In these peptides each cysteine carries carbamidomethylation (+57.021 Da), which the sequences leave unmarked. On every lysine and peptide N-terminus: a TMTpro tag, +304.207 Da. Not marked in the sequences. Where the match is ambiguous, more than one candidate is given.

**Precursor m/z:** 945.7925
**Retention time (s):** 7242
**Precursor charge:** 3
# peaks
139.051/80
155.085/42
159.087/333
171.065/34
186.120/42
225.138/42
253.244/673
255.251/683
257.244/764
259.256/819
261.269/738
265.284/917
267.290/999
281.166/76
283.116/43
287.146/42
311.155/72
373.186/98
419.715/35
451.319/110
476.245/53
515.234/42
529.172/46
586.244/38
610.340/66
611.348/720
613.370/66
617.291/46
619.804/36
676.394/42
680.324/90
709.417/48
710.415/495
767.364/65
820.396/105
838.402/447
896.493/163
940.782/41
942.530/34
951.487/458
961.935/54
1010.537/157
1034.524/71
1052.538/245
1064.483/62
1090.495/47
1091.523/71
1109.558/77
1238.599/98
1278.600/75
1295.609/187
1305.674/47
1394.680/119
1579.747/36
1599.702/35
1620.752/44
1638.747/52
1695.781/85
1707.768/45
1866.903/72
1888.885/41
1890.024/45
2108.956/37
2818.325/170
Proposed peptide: QSCSALTGEGVQDGMNWVCK [0.99]
Elemental formula: C106[13C]14H193N29[15N]4O39S3
Precursor error: -3.2 ppm
Intensity explained: 32%
Bonds covered: 14 of 19
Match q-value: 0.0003
Observed mass: 2834.356 Da
Specificity: one end was not made by the enzyme
Order taken from the database: Q1-C3, Q12-M15
Ions assigned: 451.319 is y(1), 611.348 is y(2), 680.324 is b(3), 710.415 is y(3), 767.364 is b(4), 820.396 is b(5)-H2O, 838.402 is b(5), 896.493 is y(4), 951.487 is b(6), 1010.537 is y(5), 1034.524 is b(7)-H2O, 1052.538 is b(7), 1109.558 is b(8), 1238.599 is b(9), 1278.600 is b(10)-NH3, 1295.609 is b(10), 1394.680 is b(11), 1579.747 is y(11)-H2O, 1620.752 is b(13)-NH3

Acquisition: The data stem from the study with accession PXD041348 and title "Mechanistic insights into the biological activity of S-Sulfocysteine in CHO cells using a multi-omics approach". Species: Cricetulus griseus. Cleaved with trypsin. The data come from timsTOF Pro.